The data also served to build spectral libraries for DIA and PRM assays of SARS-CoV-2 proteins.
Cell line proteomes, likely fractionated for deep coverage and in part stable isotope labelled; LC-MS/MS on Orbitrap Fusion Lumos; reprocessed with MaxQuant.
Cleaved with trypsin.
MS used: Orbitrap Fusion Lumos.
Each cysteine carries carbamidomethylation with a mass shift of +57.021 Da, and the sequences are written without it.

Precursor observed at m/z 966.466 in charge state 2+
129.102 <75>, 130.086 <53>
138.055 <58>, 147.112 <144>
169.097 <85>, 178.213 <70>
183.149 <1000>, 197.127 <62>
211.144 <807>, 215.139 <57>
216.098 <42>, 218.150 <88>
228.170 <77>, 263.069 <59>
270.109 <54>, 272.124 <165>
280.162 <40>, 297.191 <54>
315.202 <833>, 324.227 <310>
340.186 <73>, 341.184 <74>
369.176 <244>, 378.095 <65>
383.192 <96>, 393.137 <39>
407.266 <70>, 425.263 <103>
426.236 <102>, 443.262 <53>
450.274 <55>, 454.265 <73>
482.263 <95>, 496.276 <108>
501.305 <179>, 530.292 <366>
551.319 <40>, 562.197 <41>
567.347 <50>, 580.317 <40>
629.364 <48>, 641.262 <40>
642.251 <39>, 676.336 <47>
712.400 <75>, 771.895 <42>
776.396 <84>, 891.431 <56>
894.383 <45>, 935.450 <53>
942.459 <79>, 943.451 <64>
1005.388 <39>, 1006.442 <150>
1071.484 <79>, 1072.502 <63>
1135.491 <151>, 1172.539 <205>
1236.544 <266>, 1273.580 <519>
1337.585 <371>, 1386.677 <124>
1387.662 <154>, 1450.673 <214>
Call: GDVPILTTEDDM(+15.99)VSQPAK
Estimated probability: 99%
PTMs: oxidation on M12
Monoisotopic mass: 1930.9194 Da
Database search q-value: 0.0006
Observed mass: 1930.917 Da
Residues the ladder does not order: G1-V3
Explained peaks:
| m/z | ion |
|---|---|
| 147.112 | y1 |
| 218.150 | y2 |
| 315.202 | y3 |
| 443.262 | y4 |
| 530.292 | y5 |
| 629.364 | y6 |
| 776.396 | y7 |
| 891.431 | y8 |
| 1006.442 | y9 |
| 1135.491 | y10 |
| 1236.544 | y11 |
| 1337.585 | y12 |
| 1450.673 | y13 |
| 272.124 | b3 |
| 369.176 | b4 |
| 482.263 | b5 |
| 129.102 | y1-H2O |
| 130.086 | y1-NH3 |
| 297.191 | y3-H2O |
| 426.236 | y4-NH3 |
| 712.400 | y7-CH4SO |
| 1172.539 | y11-CH4SO |
| 1273.580 | y12-CH4SO |
| 1386.677 | y13-CH4SO |
| 341.184 | a4 |
| 454.265 | a5 |
| 324.227 | internal PIL |
| 378.095 | internal DDM(+15.99) |